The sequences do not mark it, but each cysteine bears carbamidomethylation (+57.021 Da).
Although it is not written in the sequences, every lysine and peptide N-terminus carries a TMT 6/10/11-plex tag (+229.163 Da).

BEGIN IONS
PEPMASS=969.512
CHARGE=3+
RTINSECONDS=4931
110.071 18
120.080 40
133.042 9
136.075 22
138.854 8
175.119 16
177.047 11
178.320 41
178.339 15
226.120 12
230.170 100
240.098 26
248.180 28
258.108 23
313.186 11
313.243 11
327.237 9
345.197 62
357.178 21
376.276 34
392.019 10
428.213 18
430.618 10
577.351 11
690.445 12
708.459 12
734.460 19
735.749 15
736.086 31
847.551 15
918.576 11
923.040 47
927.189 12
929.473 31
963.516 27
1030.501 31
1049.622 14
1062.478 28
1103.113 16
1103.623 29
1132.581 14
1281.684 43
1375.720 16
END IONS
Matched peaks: 230.170 = intact tag, 345.197 = b1, 357.178 = DLQ internal, 376.276 = y1, 734.460 = y5, 847.551 = y6, 923.040 = y15^2, 929.473 = b15^2, 963.516 = prec-H2O^3, 1030.501 = b17^2, 1062.478 = b8, 1281.684 = y22^2
Shortlist: {"N(+0.98)GESSELDLQGIRIDSDISGTLK": 0.65}
Observed mass: 2905.514 Da

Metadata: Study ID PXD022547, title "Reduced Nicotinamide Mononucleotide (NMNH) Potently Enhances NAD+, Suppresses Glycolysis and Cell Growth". Derived from Homo sapiens. Sample conditions: material: cultured cells. Protein digestion was performed with trypsin. Fragmentation was carried out by HCD, with Orbitrap Fusion Lumos as the instrument.